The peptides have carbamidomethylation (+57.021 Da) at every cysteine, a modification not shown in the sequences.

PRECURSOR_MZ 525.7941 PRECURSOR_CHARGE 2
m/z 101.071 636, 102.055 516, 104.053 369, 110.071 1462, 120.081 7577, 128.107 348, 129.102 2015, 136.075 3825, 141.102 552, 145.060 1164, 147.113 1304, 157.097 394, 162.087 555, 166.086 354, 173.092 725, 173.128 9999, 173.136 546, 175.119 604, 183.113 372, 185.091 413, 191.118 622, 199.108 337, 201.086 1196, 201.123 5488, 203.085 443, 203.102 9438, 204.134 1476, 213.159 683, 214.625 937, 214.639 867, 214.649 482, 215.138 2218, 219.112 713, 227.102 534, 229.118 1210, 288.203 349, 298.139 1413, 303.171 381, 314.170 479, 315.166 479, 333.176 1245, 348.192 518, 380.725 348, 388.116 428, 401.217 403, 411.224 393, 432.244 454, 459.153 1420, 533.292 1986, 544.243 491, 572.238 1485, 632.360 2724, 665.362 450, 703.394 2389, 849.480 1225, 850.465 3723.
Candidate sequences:
- SLFAVTVEGK, secure, 99%
Modifications: none
Monoisotopic mass: 1049.5757 Da
Error: -2.0 ppm
Intensity explained: 54%
Cleavages seen: 8 of 9
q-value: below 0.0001
Order not shown by the fragments: S1-L2
Fragment ions: 102.055 immonium E | 120.081 immonium F | 129.102 y1-H2O | 147.113 y1 | 173.128 a2 | 183.113 b2-H2O | 191.118 int(FA-CO) | 201.123 b2 | 204.134 y2 | 219.112 int(FA) | 229.118 int(VE) | 315.166 y3-H2O | 333.176 y3 | 348.192 b3 | 401.217 b4-H2O | 432.244 y4 | 533.292 y5 | 632.360 y6 | 703.394 y7 | 850.465 y8

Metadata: Sample species: Mus musculus. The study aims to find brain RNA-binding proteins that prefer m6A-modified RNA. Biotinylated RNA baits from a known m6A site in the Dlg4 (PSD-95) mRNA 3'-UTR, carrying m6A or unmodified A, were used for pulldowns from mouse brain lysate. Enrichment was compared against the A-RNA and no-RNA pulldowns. Conditions of this sample: material: brain lysate; extract: RNA pulldown eluate (biotin elution). The peptides result from digestion with trypsin. Analysis was carried out on Q Exactive HF.